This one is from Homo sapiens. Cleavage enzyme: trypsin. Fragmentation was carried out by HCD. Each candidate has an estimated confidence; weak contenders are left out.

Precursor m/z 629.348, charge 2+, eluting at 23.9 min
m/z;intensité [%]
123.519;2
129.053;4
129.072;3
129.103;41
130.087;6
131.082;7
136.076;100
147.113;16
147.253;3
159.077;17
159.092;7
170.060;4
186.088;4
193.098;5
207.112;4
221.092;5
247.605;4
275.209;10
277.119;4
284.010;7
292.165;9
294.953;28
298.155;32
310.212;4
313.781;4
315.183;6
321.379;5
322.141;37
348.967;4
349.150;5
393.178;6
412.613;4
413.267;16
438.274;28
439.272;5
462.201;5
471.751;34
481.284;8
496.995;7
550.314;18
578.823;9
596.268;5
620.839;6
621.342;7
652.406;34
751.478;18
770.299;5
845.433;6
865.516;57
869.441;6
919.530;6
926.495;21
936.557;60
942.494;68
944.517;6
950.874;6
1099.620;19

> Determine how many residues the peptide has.
Its length is 11 residues.

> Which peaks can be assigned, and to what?
147.113,y1 +K
275.209,y2 +K
438.274,y3 +Y
652.406,y5 +TI
751.478,y6 +V
865.516,y7 +N
936.557,y8 +A
1099.620,y9 +Y
550.314,y9++
578.823,y10++ +G
159.077,b2 +TG
322.141,b3 +Y
393.178,b4 +A
129.103,y1-H2O
130.087,y1-NH3
919.530,y8-NH3
131.082,a2
620.839,p-NH3++
186.088,int AN
193.098,int GY-CO
221.092,int GY
292.165,int YK
349.150,int YAN
136.076,Y immonium
621.342,p-NH3++ M+1

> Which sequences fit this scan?
TGYANVTIYKK
Confidence in the match: 99%

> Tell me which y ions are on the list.
y1, y2, y3, y5, y6, y7, y8, y9 and y10.